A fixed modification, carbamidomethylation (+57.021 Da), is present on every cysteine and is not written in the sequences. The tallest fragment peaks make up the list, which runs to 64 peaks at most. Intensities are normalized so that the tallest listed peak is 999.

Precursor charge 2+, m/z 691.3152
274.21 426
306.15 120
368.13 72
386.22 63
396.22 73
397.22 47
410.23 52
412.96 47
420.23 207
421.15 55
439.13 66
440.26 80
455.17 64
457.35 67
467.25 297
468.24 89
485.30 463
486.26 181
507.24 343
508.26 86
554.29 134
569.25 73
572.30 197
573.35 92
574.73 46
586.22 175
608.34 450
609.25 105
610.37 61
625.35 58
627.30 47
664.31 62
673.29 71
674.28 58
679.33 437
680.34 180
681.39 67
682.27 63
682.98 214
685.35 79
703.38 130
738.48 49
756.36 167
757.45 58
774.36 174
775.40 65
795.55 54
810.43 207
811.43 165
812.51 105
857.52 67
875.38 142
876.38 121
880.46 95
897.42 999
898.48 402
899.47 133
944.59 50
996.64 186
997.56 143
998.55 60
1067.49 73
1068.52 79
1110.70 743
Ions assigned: 306.15 y2; 420.23 y3; 507.24 y4; 608.34 y5; 679.33 y6; 810.43 y7; 897.42 y8; 1067.49 y10; 627.30 y12++; 386.22 b5; 485.30 b6; 572.30 b7; 703.38 b8; 774.36 b9; 875.38 b10; 880.46 y8-NH3; 440.26 y8-H2O++; 368.13 b5-H2O; 467.25 b6-H2O; 554.29 b7-H2O; 685.35 b8-H2O; 756.36 b9-H2O; 857.52 b10-H2O; 944.59 b11-H2O; 457.35 a6; 421.15 y3 M+1; 468.24 b6-H2O M+1; 486.26 b6 M+1; 508.26 y4 M+1; 573.35 b7 M+1; 609.25 y5 M+1; 680.34 y6 M+1; 757.45 b9-H2O M+1; 775.40 b9 M+1; 898.48 y8 M+1
Best match: GAGEAVSMATSNMR
Est. probability: 99%
Modified residues: none
Formula: C53H92N18O21S2
Monoisotopic mass: 1380.6126 Da
Share of listed intensity explained: 64%
Observed mass: 1380.616 Da
Order taken from the database: G1-A2, G3-E4, M13-R14

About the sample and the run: The sample analysed here came from Cutibacterium granulosum DSM 20700. The digest was prepared with trypsin. Instrument used: Orbitrap Fusion Lumos. Fragmentation used: CID. Low-resolution MS/MS; allow 0.5 m/z on fragment masses.